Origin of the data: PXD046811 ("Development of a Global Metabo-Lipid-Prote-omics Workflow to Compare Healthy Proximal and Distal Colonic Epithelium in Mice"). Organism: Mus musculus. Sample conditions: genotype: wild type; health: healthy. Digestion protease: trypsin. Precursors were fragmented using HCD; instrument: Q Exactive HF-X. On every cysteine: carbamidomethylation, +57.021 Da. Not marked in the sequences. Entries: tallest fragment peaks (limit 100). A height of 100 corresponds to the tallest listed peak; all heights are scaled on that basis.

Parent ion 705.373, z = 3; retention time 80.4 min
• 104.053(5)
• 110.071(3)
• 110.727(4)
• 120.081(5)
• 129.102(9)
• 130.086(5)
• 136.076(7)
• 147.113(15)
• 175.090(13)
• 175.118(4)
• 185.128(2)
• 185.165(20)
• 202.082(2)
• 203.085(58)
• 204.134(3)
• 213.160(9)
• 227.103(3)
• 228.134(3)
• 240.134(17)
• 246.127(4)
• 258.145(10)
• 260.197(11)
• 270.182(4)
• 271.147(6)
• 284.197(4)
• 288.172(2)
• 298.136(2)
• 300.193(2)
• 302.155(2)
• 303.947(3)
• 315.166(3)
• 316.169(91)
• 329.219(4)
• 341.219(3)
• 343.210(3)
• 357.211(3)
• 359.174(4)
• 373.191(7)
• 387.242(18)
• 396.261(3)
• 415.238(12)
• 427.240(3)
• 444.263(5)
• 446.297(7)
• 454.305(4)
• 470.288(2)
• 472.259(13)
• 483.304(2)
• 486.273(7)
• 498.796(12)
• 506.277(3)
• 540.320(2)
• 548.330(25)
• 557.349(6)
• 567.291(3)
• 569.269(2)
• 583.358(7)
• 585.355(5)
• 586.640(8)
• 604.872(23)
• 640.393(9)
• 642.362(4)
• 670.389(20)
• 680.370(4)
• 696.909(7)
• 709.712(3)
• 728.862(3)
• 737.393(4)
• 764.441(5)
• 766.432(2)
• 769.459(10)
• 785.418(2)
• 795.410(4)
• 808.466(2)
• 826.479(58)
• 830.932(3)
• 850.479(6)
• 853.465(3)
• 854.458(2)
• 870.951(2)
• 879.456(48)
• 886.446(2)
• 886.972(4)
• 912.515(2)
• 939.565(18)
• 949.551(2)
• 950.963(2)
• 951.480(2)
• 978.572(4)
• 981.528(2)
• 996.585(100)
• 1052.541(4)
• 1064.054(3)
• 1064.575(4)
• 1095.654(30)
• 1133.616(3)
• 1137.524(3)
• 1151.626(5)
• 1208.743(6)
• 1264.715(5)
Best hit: no peptide assigned
Neutral mass: 2113.097 Da